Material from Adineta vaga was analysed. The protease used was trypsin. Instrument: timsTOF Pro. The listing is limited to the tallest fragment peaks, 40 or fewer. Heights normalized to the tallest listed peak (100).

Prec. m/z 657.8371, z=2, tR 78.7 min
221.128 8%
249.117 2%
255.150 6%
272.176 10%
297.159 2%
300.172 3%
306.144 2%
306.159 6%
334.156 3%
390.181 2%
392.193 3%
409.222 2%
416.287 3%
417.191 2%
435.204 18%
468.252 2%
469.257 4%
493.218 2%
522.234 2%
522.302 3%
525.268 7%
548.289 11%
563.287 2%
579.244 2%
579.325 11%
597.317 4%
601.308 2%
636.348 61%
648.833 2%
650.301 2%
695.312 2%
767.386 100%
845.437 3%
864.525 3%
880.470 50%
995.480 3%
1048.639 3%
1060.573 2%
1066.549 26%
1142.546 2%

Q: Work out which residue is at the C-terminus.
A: Residue: arginine (R).

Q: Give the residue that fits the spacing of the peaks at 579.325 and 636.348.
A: Difference 57.023, in line with glycine (G) (residue mass 57.021).

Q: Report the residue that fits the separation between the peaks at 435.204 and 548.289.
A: Taking the difference yields 113.085, in agreement with leucine or isoleucine (L/I), residue mass 113.084.

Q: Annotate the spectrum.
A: 409.222 [y3]; 522.302 [y4]; 579.325 [y5]; 636.348 [y6]; 767.386 [y7]; 880.470 [y8]; 1066.549 [y9]; 435.204 [b3]; 548.289 [b4]; 392.193 [y3-NH3]; 525.268 [y9-NH3^2]; 417.191 [b3-H2O]; 221.128 [a2]; 648.833 [precursor-H2O^2]; 272.176 [internal WL-CO]; 300.172 [internal WL]; 306.159 [internal FW-CO]; 334.156 [internal FW]

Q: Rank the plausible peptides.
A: TFWLMGGIYAR
Reliability: 0.99
Runners-up: -